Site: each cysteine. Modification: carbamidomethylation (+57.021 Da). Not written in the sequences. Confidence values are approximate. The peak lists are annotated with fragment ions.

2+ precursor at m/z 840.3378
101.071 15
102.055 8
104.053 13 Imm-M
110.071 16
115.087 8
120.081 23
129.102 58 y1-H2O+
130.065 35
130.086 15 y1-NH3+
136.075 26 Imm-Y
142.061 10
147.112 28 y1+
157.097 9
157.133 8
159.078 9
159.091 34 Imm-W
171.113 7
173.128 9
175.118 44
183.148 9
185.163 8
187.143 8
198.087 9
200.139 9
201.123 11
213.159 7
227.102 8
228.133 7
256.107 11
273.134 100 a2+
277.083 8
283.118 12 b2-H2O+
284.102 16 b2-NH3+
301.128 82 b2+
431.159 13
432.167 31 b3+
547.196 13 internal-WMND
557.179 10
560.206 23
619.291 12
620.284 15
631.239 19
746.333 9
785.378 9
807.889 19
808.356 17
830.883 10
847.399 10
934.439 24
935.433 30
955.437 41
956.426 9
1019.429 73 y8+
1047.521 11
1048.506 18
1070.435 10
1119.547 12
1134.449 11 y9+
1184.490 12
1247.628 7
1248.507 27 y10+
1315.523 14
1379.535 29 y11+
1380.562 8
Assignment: NWMNDPNGMM[+15.9949]YYK
Conf.: 55%
Runners-up: NWMNDPNGM[+15.9949]MYYK (45%)

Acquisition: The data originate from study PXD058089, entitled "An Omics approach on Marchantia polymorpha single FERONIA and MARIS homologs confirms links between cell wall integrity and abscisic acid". Organism of origin: Marchantia polymorpha. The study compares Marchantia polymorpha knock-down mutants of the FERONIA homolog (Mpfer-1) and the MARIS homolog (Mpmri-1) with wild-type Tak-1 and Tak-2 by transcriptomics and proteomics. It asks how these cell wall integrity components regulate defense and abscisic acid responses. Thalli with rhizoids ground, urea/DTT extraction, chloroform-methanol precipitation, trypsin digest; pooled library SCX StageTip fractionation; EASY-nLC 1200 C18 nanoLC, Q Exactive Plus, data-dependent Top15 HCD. The peptides come from proteins digested with trypsin. How were the spectra acquired? On Q Exactive Plus, using HCD.